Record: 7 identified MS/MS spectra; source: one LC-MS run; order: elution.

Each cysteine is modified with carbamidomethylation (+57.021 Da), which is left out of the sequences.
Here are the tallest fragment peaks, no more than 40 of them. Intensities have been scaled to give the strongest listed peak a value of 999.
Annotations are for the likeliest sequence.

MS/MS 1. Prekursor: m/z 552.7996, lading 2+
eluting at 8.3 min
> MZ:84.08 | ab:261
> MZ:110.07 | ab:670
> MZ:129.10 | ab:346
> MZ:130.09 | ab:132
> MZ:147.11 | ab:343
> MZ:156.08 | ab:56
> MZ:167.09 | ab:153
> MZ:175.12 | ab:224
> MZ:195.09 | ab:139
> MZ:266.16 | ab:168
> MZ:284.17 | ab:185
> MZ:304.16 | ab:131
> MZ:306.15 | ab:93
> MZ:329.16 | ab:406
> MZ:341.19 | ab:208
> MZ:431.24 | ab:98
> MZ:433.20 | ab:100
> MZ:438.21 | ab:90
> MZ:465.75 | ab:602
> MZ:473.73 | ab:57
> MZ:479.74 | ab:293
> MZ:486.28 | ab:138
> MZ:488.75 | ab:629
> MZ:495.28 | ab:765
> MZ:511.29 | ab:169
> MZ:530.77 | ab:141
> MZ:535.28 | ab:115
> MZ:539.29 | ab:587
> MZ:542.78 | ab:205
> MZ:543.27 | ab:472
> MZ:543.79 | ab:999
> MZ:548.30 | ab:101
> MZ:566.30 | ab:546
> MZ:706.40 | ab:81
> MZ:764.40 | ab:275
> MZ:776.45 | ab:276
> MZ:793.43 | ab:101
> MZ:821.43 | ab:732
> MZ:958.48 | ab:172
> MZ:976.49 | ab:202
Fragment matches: y(1) = 147.11 | y(2) = 284.17 | y(3) = 341.19 | y(5) = 566.30 | y(7) = 776.45 | y(9)^2+ = 495.28 | b(3) = 329.16 | b(5) = 539.29 | b(7) = 764.40 | b(8) = 821.43 | b(9) = 958.48 | b(9)^2+ = 479.74 | y(1)-18 = 129.10 | y(1)-17 = 130.09 | y(2)-18 = 266.16 | a(8) = 793.43 | prec-18^2+ = 543.79 | internal-GH-28 = 167.09 | internal-GH = 195.09 | K-17 immonium = 84.08 | H immonium = 110.07
Top candidate: DGRPIPQGHK
Confidence: confident
Other possibilities: n/a
Modifications: none
Formula: C47H77N17O14
Explained intensity: 68%
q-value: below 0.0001
Observed mass: 1103.585 Da

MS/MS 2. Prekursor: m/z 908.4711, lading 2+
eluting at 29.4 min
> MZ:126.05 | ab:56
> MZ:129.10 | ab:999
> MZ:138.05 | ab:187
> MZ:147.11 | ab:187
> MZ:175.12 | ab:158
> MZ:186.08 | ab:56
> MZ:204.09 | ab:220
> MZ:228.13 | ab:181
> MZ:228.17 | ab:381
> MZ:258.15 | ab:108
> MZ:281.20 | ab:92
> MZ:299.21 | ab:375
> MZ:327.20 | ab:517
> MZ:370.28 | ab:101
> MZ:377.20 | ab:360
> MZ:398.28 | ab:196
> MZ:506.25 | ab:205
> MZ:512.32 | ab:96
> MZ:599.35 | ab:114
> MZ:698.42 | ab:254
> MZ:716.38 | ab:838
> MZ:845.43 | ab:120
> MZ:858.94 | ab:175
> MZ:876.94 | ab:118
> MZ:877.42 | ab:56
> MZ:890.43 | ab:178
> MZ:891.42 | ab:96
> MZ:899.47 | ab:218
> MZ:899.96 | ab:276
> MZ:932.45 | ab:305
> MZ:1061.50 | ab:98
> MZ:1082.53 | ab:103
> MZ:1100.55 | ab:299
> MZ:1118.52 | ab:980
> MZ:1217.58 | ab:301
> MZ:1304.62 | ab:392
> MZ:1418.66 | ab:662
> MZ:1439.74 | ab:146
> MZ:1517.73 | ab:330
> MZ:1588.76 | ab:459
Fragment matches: y(1) = 147.11 | y(3) = 377.20 | y(4) = 506.25 | y(6) = 716.38 | y(7) = 845.43 | y(8) = 932.45 | y(9) = 1061.50 | y(10) = 1118.52 | y(11) = 1217.58 | y(12) = 1304.62 | y(13) = 1418.66 | y(14) = 1517.73 | y(15) = 1588.76 | y(16)^2+ = 858.94 | b(2) = 228.17 | b(3) = 299.21 | b(4) = 398.28 | b(5) = 512.32 | b(6) = 599.35 | b(7) = 698.42 | b(11) = 1100.55 | b(14) = 1439.74 | y(1)-18 = 129.10 | y(2)-18 = 258.15 | b(3)-18 = 281.20 | b(11)-18 = 1082.53 | a(4) = 370.28 | prec-18^2+ = 899.47 | prec-17^2+ = 899.96
Top candidate: VKAVNSVGESEPLETEK
Confidence: confident
Other possibilities: n/a
Modifications: none
Formula: C77H130N20O30
Explained intensity: 83%
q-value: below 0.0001
Observed mass: 1814.928 Da

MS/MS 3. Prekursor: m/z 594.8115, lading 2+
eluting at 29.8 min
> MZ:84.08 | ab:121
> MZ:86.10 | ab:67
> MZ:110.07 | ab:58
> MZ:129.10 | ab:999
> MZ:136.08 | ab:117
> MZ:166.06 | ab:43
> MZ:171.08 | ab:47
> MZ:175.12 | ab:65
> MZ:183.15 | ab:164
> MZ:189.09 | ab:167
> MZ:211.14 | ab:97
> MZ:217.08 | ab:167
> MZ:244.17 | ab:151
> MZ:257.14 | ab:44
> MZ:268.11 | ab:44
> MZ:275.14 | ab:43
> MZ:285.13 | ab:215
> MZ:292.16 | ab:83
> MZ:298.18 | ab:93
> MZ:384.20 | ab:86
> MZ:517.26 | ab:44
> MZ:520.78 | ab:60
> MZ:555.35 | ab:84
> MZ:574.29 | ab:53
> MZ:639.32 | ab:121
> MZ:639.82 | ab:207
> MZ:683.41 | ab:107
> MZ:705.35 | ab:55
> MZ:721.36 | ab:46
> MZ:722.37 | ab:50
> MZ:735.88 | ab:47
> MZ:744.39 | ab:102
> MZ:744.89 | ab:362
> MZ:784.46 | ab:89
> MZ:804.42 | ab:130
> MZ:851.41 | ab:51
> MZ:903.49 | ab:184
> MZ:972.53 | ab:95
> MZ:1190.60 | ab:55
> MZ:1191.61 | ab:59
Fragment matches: y(2) = 244.17 | y(5) = 555.35 | y(7) = 683.41 | y(8) = 784.46 | y(10) = 972.53 | b(2) = 217.08 | y(1)-18 = 129.10 | a(2) = 189.09 | K-17 immonium = 84.08 | L/I immonium = 86.10
Top candidate: SESTTGAPTLPK
Confidence: fairly confident
Other possibilities: n/a
Modifications: none
Formula: C50H85N13O20
Explained intensity: 42%
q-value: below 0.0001
Observed mass: 1187.608 Da
Apparently also in the isolation window: FHVVNEVTSR (2+, m/z 594.31): y(1) = 175.12 | b(2) = 285.13 | b(3) = 384.20 | y(6) = 705.35 | y(7) = 804.42 | y(8) = 903.49

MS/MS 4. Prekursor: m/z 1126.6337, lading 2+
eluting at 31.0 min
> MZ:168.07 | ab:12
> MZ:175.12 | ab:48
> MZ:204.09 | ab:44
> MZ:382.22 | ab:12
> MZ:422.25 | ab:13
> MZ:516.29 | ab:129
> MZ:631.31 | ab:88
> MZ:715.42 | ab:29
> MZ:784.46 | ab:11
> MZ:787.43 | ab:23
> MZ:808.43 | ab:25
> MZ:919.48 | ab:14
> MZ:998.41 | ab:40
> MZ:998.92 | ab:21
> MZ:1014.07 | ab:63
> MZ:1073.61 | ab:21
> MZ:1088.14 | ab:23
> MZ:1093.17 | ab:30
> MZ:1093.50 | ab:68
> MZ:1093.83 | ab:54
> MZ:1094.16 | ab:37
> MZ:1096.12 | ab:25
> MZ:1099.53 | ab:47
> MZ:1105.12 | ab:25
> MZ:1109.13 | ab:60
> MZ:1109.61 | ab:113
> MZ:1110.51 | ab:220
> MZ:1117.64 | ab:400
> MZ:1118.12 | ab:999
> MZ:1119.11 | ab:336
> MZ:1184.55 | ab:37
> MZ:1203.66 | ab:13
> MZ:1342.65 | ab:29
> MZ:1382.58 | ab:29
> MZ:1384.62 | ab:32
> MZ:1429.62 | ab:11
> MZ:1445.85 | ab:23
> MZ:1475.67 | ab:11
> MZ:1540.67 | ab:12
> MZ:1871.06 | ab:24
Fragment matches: y(1) = 175.12 | y(7) = 784.46 | y(11) = 1203.66 | y(17) = 1871.06 | y(18)^2+ = 1014.07 | b(3) = 382.22 | b(7) = 808.43 | prec-18^2+ = 1117.64 | prec-17^2+ = 1118.12
Top candidate: QPRPVTEKLPANHPLLTGQR
Confidence: fairly confident
Other possibilities: n/a
Modifications: none
Formula: C99H166N32O28
Explained intensity: 49%
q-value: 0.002
Observed mass: 2251.253 Da

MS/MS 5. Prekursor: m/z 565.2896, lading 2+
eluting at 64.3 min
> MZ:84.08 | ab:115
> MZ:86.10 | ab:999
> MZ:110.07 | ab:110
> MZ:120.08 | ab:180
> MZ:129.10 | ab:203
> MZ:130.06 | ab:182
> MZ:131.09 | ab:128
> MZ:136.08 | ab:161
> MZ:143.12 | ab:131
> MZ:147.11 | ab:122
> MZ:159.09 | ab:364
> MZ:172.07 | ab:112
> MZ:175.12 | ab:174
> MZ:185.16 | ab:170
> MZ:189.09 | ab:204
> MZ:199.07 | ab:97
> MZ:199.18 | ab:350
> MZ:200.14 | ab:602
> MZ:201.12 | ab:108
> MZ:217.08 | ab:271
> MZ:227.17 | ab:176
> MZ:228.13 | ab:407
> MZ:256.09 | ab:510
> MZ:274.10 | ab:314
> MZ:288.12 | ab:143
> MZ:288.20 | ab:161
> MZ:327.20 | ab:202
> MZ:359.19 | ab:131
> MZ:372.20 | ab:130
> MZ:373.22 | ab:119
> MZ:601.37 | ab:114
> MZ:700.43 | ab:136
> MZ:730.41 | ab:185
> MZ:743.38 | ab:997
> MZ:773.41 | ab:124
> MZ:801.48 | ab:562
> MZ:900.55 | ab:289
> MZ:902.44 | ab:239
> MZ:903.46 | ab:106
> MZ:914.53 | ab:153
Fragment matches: y(1) = 175.12 | y(6) = 743.38 | y(6)^2+ = 372.20 | b(2) = 217.08 | b(3) = 274.10 | b(2)-18 = 199.07 | b(3)-18 = 256.09 | a(2) = 189.09 | L/I immonium = 86.10 | W immonium = 159.09
Top candidate: DTGIPADVWR
Confidence: fairly confident
Other possibilities: n/a
Modifications: none
Formula: C50H76N14O16
Explained intensity: 41%
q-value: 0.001
Observed mass: 1128.565 Da
Apparently also in the isolation window: NLVTTIIPTR (2+, m/z 564.34): b(2) = 228.13 | b(3) = 327.20 | y(3) = 373.22 | y(6) = 700.43 | y(7) = 801.48 | y(8) = 900.55

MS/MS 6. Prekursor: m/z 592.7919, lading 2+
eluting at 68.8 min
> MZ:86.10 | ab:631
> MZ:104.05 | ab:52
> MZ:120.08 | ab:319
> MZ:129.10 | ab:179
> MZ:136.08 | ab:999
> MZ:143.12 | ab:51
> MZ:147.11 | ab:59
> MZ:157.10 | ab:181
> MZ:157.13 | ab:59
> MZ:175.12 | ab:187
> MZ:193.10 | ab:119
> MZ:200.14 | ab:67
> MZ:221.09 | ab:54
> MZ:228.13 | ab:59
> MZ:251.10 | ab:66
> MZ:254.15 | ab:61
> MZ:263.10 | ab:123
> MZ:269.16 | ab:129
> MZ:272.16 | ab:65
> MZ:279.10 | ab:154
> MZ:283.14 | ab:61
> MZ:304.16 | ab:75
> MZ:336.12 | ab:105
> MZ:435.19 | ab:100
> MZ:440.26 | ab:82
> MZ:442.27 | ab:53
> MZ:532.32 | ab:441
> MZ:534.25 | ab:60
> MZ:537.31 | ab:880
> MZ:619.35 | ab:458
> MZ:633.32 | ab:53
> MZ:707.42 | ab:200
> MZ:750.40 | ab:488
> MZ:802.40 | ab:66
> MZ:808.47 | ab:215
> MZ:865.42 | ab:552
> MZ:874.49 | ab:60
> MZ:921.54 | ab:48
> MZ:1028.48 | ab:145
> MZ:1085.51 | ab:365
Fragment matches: y(1) = 175.12 | y(4) = 532.32 | y(5) = 619.35 | y(6) = 750.40 | y(7) = 865.42 | y(8) = 1028.48 | y(9) = 1085.51 | b(2) = 157.10 | b(4) = 435.19 | y(9)-18^2+ = 534.25 | a(2) = 129.10 | internal-GY-28 = 193.10 | internal-GY = 221.09 | internal-YD-28 = 251.10 | internal-YD = 279.10 | internal-GYD = 336.12 | L/I immonium = 86.10 | M immonium = 104.05 | F immonium = 120.08 | Y immonium = 136.08
Top candidate: VGYDMSPFIR
Confidence: confident
Other possibilities: n/a
Modifications: none
Formula: C54H81N13O15S
Explained intensity: 70%
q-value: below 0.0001
Observed mass: 1183.569 Da
Apparently also in the isolation window: FDLTGIPPAPR (2+, m/z 592.33): b(2) = 263.10 | y(4) = 440.26 | y(5) = 537.31 | y(7) = 707.42 | y(8) = 808.47

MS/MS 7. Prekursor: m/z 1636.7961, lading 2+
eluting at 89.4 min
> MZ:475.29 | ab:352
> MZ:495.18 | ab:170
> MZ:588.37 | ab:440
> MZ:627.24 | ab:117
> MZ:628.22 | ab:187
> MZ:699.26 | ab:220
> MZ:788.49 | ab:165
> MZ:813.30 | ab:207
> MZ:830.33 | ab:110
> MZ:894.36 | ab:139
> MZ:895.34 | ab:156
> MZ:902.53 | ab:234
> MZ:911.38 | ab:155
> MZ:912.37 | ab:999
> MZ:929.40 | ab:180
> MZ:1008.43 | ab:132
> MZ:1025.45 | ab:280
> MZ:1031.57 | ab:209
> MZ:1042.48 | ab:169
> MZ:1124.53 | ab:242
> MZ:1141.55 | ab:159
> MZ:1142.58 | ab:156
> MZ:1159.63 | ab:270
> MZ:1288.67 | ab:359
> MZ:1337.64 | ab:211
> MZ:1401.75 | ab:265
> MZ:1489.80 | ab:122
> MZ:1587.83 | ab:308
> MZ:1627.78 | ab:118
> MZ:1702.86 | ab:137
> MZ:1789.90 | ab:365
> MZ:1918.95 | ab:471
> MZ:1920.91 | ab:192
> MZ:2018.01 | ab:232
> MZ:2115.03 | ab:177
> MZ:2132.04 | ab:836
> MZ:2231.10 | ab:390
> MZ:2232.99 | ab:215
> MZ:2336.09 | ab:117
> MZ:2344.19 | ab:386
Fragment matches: y(4) = 475.29 | y(5) = 588.37 | y(7) = 788.49 | y(8) = 902.53 | y(9) = 1031.57 | y(10) = 1159.63 | y(11) = 1288.67 | y(12) = 1401.75 | y(13) = 1587.83 | y(14) = 1702.86 | y(15) = 1789.90 | y(16) = 1918.95 | y(17) = 2018.01 | y(18) = 2132.04 | y(19) = 2231.10 | y(20) = 2344.19 | b(8) = 830.33 | b(9) = 929.40 | b(10) = 1042.48 | b(11) = 1141.55 | y(18)-17 = 2115.03 | b(6)-18 = 627.24 | b(6)-17 = 628.22 | b(7)-17 = 699.26 | b(8)-17 = 813.30 | b(9)-18 = 911.38 | b(9)-17 = 912.37 | b(10)-17 = 1025.45 | b(11)-17 = 1124.53 | b(13)-17 = 1337.64 | prec-18^2+ = 1627.78
Top candidate: QNESADANVLVNVESDWLEQENSILTQVK
Confidence: confident
Other possibilities: n/a
Modifications: none
Formula: C139H222N38O53
Explained intensity: 86%
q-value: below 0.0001
Observed mass: 3271.578 Da

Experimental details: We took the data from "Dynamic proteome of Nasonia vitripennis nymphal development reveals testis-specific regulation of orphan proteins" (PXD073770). Species sampled: Nasonia vitripennis. Proteins were cut into peptides with trypsin. Mass spectrometer: Q Exactive HF.